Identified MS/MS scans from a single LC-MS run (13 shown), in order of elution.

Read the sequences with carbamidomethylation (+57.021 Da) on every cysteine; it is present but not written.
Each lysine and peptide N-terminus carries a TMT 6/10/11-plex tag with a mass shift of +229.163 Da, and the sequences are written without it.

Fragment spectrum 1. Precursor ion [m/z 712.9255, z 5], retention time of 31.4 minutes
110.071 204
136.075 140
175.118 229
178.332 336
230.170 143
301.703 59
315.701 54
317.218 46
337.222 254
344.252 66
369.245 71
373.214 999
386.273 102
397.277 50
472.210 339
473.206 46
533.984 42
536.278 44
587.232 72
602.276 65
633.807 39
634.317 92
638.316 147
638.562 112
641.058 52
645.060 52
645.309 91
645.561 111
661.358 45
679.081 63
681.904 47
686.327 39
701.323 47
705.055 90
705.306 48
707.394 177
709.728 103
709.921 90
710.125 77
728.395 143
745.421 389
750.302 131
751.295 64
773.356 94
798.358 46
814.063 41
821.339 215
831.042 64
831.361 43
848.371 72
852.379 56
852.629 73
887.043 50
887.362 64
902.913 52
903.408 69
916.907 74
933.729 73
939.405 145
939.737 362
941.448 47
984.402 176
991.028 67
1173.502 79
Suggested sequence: RPFDPNDRCYECGEKGHYAYDCHR - 0.90
Matched intensity: 52% | Protein's organism: Homo sapiens | Neutral mass: 3559.591 Da
What each peak is:
110.071  imm. H
136.075  imm. Y
175.118  y1
230.170  cleaved tag
315.701  b3++
373.214  b4++
386.273  b1
472.210  y3
536.278  b7++
587.232  y4
728.395  b4-NH3
745.421  b4
750.302  y5
814.063  b16+++
821.339  y6
939.405  y20+++
939.737  y20+++ M+1
984.402  y7

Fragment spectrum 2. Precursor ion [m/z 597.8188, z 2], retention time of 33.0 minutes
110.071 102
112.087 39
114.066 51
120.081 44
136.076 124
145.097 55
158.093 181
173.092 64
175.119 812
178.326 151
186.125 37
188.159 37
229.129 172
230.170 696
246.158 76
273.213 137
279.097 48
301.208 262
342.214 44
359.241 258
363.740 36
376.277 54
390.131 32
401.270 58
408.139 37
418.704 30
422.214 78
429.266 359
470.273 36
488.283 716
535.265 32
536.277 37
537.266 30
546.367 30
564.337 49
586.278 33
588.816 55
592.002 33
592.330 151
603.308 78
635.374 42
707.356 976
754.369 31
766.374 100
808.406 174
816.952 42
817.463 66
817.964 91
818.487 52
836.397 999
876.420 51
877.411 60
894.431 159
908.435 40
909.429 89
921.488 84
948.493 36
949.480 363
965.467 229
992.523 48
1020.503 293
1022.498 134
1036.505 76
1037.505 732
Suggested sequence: AQYDELAR - 0.99
Matched intensity: 72% | Protein's organism: Homo sapiens | Neutral mass: 1193.623 Da
What each peak is:
112.087  imm. R-NH3
136.076  imm. Y
158.093  y1-NH3
175.119  y1
229.129  y2-NH3
230.170  cleaved tag
246.158  y2
273.213  a1
279.097  YD internal
301.208  b1
342.214  y3-NH3
359.241  y3
390.131  YDE-H2O internal
401.270  a2
408.139  YDE internal
429.266  b2
470.273  y4-H2O
488.283  y4
564.337  a3
586.278  y5-NH3
588.816  precursor-H2O++
592.330  b3
603.308  y5
707.356  b4
766.374  y6
808.406  a5
836.397  b5
876.420  y7-H2O
877.411  y7-NH3
894.431  y7
921.488  a6
949.480  b6

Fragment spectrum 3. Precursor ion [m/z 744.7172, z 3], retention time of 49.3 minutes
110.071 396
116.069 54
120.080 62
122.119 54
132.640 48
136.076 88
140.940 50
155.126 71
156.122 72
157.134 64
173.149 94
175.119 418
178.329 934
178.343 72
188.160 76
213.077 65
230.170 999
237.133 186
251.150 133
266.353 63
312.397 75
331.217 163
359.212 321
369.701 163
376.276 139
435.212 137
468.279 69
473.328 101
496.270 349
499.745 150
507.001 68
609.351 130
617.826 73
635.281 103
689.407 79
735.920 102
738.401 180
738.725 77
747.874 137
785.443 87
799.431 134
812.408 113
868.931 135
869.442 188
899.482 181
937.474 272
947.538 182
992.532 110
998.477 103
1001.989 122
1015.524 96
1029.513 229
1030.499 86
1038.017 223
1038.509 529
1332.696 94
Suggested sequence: EHLEMELEKAEMER - 0.99
Matched intensity: 56% | Protein's organism: Homo sapiens | Neutral mass: 2231.130 Da
What each peak is:
110.071  imm. H
175.119  y1
230.170  cleaved tag
251.150  HL internal
331.217  a1
359.212  b1
369.701  b4++
468.279  a2
496.270  b2
499.745  b6++
609.351  b3
617.826  y8++
635.281  y5
738.401  b4
738.725  precursor-H2O+++
747.874  y10++
799.431  b9++
812.408  y11++
868.931  y12++
869.442  b5
899.482  b11++
937.474  y13++
992.532  y6
998.477  b6
1029.513  b13++

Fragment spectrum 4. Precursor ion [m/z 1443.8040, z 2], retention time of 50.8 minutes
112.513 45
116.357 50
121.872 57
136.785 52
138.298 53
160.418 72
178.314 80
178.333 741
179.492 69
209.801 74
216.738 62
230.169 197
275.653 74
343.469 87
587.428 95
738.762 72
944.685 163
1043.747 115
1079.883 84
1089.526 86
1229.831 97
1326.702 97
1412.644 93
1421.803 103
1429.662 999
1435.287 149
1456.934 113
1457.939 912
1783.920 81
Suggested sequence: KKVWLDPNETNEIANANSR - 0.90
Matched intensity: 58% | Protein's organism: Homo sapiens | Neutral mass: 2885.593 Da
What each peak is:
230.169  cleaved tag
587.428  b1
944.685  b2
1043.747  b3
1089.526  y10
1229.831  b4
1412.644  y13-NH3
1429.662  y13
1435.287  precursor-NH3++
1457.939  b6

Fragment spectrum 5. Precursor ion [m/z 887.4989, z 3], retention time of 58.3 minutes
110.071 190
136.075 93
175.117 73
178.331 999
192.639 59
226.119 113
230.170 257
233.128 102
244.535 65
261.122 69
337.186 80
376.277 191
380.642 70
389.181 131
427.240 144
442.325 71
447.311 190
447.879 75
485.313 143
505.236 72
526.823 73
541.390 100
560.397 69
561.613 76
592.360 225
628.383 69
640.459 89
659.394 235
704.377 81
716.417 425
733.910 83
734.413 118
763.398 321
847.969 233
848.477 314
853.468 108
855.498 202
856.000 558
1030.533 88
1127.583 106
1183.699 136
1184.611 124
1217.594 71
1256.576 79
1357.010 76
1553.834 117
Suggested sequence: GPKIDVDAPDIDIHGPDAK - 0.99
Matched intensity: 41% | Protein's organism: Homo sapiens | Neutral mass: 2659.475 Da
What each peak is:
110.071  imm. H
230.170  cleaved tag
376.277  y1
427.240  y6++
447.311  y2
485.313  b5++
592.360  b7++
659.394  y4
716.417  y5
733.910  b10++
734.413  b10++ M+1
847.969  b12++
848.477  b12++ M+1
853.468  y6
1183.699  b7

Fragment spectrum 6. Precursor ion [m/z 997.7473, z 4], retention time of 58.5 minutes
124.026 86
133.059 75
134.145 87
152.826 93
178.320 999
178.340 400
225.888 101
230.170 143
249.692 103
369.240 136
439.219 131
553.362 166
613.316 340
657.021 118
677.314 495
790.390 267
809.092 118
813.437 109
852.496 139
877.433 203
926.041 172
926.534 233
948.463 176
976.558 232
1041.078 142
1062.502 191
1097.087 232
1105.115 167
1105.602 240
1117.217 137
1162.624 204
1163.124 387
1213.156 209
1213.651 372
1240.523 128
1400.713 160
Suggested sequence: QGM(+15.99)DLSANQDEETDQETFQLEIDRDTKK - 0.90
Matched intensity: 55% | Protein's organism: Homo sapiens | Neutral mass: 3986.960 Da
What each peak is:
230.170  cleaved tag
369.240  y5+++
553.362  y5++
613.316  b4-CH4SO
677.314  b4
790.390  b5
809.092  y16+++
852.496  y10++
877.433  b6
926.041  y11++
948.463  b7
976.558  y12++
1041.078  y13++
1062.502  b8
1105.115  y14++
1162.624  y15++
1163.124  y15++ M+1
1213.156  y16++
1213.651  y16++ M+1

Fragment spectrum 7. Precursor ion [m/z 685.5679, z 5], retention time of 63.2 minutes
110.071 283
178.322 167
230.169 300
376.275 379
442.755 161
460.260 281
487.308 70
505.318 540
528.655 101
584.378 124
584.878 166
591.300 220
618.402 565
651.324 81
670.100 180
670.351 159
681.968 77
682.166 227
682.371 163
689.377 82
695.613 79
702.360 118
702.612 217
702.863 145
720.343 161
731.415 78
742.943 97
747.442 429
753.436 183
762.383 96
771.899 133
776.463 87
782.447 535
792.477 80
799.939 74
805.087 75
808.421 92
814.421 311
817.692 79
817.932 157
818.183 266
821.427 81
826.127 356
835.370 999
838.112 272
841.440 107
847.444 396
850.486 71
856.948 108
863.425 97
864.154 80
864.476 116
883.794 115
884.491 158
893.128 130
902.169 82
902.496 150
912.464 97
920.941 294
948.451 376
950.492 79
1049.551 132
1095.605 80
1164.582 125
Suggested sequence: TEMEDLMSSKDDVGKSVHELEK - 0.99
Matched intensity: 65% | Protein's organism: Homo sapiens | Neutral mass: 3422.803 Da
What each peak is:
110.071  imm. H
230.169  cleaved tag
376.275  y1
442.755  y5++
460.260  b2
487.308  y2-H2O
505.318  y2
528.655  y10+++
591.300  b3
618.402  y3
681.968  precursor-H2O^5
682.166  precursor-NH3^5
682.371  precursor-NH3^5 M+1
720.343  b4
742.943  y9++
747.442  y4
753.436  y14+++
782.447  y15+++
792.477  y10++
814.421  b16+++
826.127  y16+++
835.370  b5
847.444  b17+++
863.425  b11++
893.128  b18+++
902.169  y18+++
902.496  y18+++ M+1
920.941  b12++
948.451  b6

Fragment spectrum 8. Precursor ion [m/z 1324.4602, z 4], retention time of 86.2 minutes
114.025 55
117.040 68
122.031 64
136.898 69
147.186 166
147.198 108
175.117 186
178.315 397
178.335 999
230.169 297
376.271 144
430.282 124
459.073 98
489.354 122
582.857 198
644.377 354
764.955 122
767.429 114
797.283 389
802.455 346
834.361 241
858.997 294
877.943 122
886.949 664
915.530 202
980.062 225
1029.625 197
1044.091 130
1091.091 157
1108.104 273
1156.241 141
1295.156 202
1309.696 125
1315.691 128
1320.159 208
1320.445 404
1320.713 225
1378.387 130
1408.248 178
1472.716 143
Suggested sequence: SIVDYKPNLDLLEQQHQLIQEALIFDNKHTNYTMEHIR - 0.90
Matched intensity: 43% | Protein's organism: Homo sapiens | Neutral mass: 5293.812 Da
What each peak is:
175.117  y1
230.169  cleaved tag
430.282  b2
582.857  b6++
644.377  b4
802.455  b10++
858.997  b11++
877.943  y12-H2O++
886.949  y12++
915.530  b12++
980.062  b13++
1044.091  b14++
1108.104  b15++
1295.156  y19++
1408.248  y21++

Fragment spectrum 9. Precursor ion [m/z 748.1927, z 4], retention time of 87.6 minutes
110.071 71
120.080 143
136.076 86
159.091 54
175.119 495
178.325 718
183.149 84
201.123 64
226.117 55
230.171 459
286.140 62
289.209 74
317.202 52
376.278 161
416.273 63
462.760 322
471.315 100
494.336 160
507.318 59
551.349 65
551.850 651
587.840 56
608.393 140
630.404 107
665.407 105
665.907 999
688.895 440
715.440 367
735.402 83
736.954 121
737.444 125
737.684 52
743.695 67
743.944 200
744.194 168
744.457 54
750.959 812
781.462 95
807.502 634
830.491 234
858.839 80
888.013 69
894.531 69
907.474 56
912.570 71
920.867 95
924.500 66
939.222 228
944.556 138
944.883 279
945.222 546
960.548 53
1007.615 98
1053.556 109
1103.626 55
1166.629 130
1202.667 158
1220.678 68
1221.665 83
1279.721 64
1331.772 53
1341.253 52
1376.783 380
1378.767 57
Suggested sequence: SVTLKDLDVALPIIENYKDR - 0.99
Matched intensity: 64% | Protein's organism: Homo sapiens | Neutral mass: 2988.742 Da
What each peak is:
136.076  imm. Y
175.119  y1
201.123  VT internal
230.171  cleaved tag
286.140  DVA internal
289.209  a1
317.202  b1
416.273  b2
462.760  y5++
494.336  b5++
551.850  b6++
608.393  b7++
630.404  b4
665.907  b8++
688.895  y9++
715.440  b9++
743.695  precursor-H2O++++
743.944  precursor-NH3++++
744.194  precursor-NH3++++ M+1
750.959  b10++
807.502  b11++
830.491  y12++
858.839  y18+++
912.570  b13++
939.222  b19+++
1053.556  y6
1279.721  y8
1376.783  y9

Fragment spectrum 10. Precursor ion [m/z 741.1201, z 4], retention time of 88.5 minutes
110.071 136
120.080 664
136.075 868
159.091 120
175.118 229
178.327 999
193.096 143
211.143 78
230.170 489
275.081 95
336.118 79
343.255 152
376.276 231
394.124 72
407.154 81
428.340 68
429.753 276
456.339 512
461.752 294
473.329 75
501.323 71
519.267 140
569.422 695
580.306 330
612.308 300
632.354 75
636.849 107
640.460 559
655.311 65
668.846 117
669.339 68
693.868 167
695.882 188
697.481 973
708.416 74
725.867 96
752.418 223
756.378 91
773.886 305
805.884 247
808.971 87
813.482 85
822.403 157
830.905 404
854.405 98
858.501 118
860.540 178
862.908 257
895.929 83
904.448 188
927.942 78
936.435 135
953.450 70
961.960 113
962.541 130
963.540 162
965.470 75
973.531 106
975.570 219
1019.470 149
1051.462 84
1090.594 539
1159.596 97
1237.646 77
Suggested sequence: LLLAGYDDFNCNIWDAM(+15.99)KGDR - 0.99
Matched intensity: 72% | Protein's organism: Homo sapiens | Neutral mass: 2960.451 Da
What each peak is:
120.080  imm. F
136.075  imm. Y
159.091  imm. W
175.118  y1
230.170  cleaved tag
275.081  NC internal
336.118  GYD internal
343.255  b1
394.124  YDD internal
407.154  AGYD internal
428.340  a2
429.753  y6-CH4SO++
456.339  b2
461.752  y6++
519.267  y7++
569.422  b3
580.306  y8-CH4SO++
612.308  y8++
636.849  y9-CH4SO++
640.460  b4
668.846  y9++
693.868  y10-CH4SO++
697.481  b5
725.867  y10++
773.886  y11-CH4SO++
805.884  y11++
830.905  y12-CH4SO++
858.501  y6-CH4SO
860.540  b6
862.908  y12++
936.435  y13++
973.531  y7-CH4SO
975.570  b7
1019.470  y15-CH4SO++
1051.462  y15++
1090.594  b8

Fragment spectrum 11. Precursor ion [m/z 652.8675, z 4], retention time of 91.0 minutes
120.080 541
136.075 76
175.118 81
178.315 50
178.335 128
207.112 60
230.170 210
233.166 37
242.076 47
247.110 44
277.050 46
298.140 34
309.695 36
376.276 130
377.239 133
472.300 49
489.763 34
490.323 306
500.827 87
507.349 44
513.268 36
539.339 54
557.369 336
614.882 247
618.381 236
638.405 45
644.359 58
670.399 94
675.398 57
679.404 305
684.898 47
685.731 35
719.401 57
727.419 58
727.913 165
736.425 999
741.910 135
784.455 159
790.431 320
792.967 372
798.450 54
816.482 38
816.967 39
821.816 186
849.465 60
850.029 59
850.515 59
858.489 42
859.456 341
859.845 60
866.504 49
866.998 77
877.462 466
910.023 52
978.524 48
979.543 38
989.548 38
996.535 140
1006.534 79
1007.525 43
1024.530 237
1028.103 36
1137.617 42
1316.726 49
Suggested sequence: FLQGDSFLNEDLNQLIKR - 0.99
Matched intensity: 74% | Protein's organism: Homo sapiens | Neutral mass: 2607.441 Da
What each peak is:
120.080  imm. F
175.118  y1
230.170  cleaved tag
377.239  b1
490.323  b2
500.827  y6++
557.369  y7++
614.882  y8++
618.381  b3
670.399  y9-H2O++
675.398  b4
679.404  y9++
727.419  y10-H2O++
727.913  y10-NH3++
736.425  y10++
784.455  y11-NH3++
790.431  b5
792.967  y11++
849.465  a6
859.456  b6-H2O
866.504  y12++
866.998  y12++ M+1
877.462  b6
910.023  y13++
996.535  a7
1024.530  b7
1137.617  b8

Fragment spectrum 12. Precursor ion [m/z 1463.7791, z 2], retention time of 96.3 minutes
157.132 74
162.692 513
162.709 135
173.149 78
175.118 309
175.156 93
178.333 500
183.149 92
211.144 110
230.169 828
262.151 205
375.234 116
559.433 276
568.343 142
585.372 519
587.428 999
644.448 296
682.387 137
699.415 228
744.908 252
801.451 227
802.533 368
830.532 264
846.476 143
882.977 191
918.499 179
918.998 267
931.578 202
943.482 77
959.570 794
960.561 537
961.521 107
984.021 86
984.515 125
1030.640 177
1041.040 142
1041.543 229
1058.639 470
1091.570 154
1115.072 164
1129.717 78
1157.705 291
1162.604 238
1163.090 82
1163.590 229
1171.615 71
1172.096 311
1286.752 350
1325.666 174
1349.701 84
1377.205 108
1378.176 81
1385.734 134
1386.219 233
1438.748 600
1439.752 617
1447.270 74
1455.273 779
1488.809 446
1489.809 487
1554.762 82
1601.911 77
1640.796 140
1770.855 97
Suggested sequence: KGWEVVESDLYAMNFNPIISR - 0.99
Matched intensity: 75% | Protein's organism: Homo sapiens | Neutral mass: 2925.544 Da
What each peak is:
175.118  y1
183.149  PI-CO internal
211.144  PI internal
230.169  cleaved tag
262.151  y2
375.234  y3
559.433  a1
568.343  y5-NH3
585.372  y5
587.428  b1
644.448  b2
682.387  y6-NH3
699.415  y6
801.451  b10++
802.533  a3
830.532  b3
846.476  y7
882.977  b11++
918.499  b12++
918.998  b12++ M+1
931.578  a4
959.570  b4
984.021  b13++
984.515  b13++ M+1
1030.640  a5
1041.040  b14++
1041.543  b14++ M+1
1058.639  b5
1091.570  y9
1129.717  a6
1157.705  b6
1162.604  y10
1163.090  b16-NH3++
1286.752  b7
1325.666  y11
1438.748  y12
1439.752  y12 M+1
1455.273  precursor-NH3++
1488.809  b9
1489.809  b9 M+1
1640.796  y14

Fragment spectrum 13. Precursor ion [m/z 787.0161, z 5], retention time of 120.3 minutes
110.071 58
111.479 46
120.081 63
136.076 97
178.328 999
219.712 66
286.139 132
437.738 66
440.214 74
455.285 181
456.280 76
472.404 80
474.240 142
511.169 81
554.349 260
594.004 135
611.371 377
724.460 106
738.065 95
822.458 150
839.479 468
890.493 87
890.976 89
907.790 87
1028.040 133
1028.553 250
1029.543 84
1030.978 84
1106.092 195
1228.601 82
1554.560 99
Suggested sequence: GPAVGIDLGTTYSCVGVFQHGKVEIIANDQGNR - 0.90
Matched intensity: 49% | Protein's organism: Homo sapiens | Neutral mass: 3930.044 Da
What each peak is:
110.071  imm. H
120.081  imm. F
136.076  imm. Y
286.139  GID internal
455.285  b3
474.240  y4
554.349  b4
594.004  y14+++
611.371  b5
724.460  b6
839.479  b7
890.493  y14++
1028.040  y16++
1106.092  y18++

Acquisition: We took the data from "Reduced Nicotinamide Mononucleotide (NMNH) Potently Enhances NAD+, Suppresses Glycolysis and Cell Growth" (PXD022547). Organism(s): Homo sapiens. Proteins extracted in 8 M urea, reduced, alkylated, trypsin digested 14 h, TMT sixplex labelled, pooled, desalted, HPLC fractionated; nano-LC-MS/MS on Orbitrap Fusion Lumos in data-dependent acquisition. Conditions of this sample: material: cultured cells. Proteolytic enzyme: trypsin. Which instrument and fragmentation? Orbitrap Fusion Lumos and HCD.